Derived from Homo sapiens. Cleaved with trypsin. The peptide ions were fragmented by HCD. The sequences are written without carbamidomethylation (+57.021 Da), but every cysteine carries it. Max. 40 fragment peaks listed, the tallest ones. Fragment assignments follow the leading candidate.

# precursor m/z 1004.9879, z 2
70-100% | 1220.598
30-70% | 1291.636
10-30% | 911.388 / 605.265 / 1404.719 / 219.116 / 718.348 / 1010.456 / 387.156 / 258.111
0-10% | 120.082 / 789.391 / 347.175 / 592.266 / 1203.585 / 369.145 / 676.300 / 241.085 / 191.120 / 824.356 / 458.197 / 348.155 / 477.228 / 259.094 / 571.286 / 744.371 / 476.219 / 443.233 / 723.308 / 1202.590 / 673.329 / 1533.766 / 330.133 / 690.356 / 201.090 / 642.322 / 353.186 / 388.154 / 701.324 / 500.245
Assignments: 1220.598 is y11+ | 1291.636 is y12+ | 911.388 is y8+ | 605.265 is b5+ | 1404.719 is y13+ | 219.116 is b2+ | 718.348 is b6+ | 1010.456 is y9+ | 387.156 is int. QEQ(deam) | 258.111 is int. QE | 120.082 is imm F | 789.391 is b7+ | 347.175 is b3+ | 592.266 is y5+ | 369.145 is int. QEQ(deam)-H2O | 241.085 is int. EQ(deam)-H2O | 191.120 is a2+ | 824.356 is y7+ | 458.197 is int. AQEQ(deam) | 259.094 is int. EQ(deam) | 476.219 is b4+ | 723.308 is y6+ | 1202.590 is y11-H2O+ | 1533.766 is y14+ | 690.356 is a6+ | 701.324 is b6-NH3+
Possible identities: {"FAQEQ(deam)IAPLVSTMDENSK": "99%"}
PTMs: deamidation on Q5
Chemical formula: C86H137N21O32S
Calculated mass: 2007.9459 Da
Precursor error: +7.6 ppm
Matched intensity: 84%
Bonds covered: 11 of 17
Protein's organism: Homo sapiens
Precursor neutral mass: 2007.961 Da
Residues whose order the peaks leave open: F1-A2, P8-L9, D14-K18